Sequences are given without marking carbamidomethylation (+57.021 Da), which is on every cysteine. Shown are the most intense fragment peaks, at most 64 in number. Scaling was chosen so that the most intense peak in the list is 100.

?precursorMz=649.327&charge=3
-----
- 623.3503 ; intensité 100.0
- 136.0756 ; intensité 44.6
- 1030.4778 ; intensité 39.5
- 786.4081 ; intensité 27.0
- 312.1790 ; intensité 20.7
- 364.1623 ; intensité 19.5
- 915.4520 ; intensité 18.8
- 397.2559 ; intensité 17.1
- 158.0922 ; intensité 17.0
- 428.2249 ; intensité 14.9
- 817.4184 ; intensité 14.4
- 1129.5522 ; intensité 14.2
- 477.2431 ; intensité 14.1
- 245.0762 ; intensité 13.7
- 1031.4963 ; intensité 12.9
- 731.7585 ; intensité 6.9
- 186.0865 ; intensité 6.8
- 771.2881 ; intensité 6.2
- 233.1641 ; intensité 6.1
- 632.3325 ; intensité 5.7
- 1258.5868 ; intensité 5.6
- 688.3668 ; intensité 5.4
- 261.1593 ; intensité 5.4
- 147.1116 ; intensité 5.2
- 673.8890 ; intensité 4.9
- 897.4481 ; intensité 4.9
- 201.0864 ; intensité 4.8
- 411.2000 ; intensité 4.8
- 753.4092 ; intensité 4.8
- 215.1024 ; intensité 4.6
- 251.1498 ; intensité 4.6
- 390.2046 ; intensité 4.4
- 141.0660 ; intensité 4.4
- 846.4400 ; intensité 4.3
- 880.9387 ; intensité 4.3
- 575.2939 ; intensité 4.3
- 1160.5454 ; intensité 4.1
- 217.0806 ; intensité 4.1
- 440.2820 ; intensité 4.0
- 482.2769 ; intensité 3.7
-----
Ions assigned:
* 136.0756 = immonium Y
* 147.1116 = y1
* 158.0922 = a2
* 186.0865 = b2
* 215.1024 = int VD
* 217.0806 = int DE-CO
* 233.1641 = int FL-CO
* 245.0762 = int DE
* 251.1498 = int HI
* 261.1593 = int FL
* 312.1790 = y5++
* 364.1623 = int PEH
* 397.2559 = y3
* 411.2000 = b3-NH3
* 428.2249 = b3
* 477.2431 = int PEHI
* 575.2939 = b4
* 623.3503 = y5
* 632.3325 = int K[GG]FLE
* 688.3668 = b5
* 786.4081 = y6
* 817.4184 = b6
* 880.9387 = y13++
* 897.4481 = y7-H2O
* 915.4520 = y7
* 1030.4778 = y8
* 1031.4963 = b8
* 1129.5522 = y9
* 1160.5454 = b9
* 1258.5868 = y10
Candidate sequences:
1. NAK[GG]FLEVDEYPEHIK (confidence 0.99)
Modified residues: a diglycine remnant of ubiquitin on K3 | Explained intensity: 91% | Bonds covered: 11 of 14 | Precursor neutral mass: 1944.959 Da

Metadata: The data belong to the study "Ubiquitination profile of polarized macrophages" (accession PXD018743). The material is from Mus musculus. Experimental condition: material: macrophages; treatment: lipopolysaccharide; extract: K-ε-GG ubiquitin remnant peptide enrichment. Protein digestion was performed with trypsin. Recorded with HCD fragmentation (instrument: Q Exactive).